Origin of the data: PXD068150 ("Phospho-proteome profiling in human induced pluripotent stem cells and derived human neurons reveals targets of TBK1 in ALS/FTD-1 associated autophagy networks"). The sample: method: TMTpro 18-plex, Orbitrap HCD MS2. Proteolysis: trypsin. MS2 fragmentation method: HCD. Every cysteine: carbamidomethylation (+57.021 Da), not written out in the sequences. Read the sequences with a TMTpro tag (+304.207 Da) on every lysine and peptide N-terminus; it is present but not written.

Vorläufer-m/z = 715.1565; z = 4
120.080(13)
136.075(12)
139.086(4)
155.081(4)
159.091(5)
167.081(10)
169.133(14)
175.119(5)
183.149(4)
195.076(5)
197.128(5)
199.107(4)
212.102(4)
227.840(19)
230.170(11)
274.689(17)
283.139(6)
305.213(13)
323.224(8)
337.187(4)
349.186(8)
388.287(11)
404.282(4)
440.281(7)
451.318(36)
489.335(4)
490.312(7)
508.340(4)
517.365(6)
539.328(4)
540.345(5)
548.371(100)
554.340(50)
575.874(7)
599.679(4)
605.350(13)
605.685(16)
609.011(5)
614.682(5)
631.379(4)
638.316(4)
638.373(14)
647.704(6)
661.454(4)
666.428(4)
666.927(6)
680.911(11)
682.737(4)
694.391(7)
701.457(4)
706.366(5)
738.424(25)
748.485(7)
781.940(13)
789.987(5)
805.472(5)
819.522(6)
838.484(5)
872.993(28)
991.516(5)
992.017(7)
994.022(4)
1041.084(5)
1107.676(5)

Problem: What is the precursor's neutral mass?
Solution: 2856.597 Da; that is (m/z − 1.00728) times 4.

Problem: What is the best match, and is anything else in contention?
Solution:
1. NQKQPGVDSLS[Phospho]PVASLPK: almost certain, 98%

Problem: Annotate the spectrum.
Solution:
y2 548.371
b4(2+) 554.340
y1 451.318
b11-H3PO4(2+) 872.993
b8(2+) 738.424
y2(2+) 274.689
int. PV-CO 169.133
tag ion 305.213
b9(2+) 781.940
b7(2+) 680.911
y4 748.485
b3(2+) 490.312
int. QPG 283.139
y5 819.522
int. PV 197.128
b4 1107.676
b10(2+) 838.484
b6(2+) 631.379
y3 661.454
int. PG 155.081

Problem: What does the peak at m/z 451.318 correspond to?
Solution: m/z: 451.318 | Ion: y1 | Description: the last residue (K), charge 1+

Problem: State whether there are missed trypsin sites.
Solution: Yes; the enzyme missed 1, after K3.

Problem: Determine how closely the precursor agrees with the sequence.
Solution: The mass error is +1.3 ppm, as the calculated m/z is 715.1556.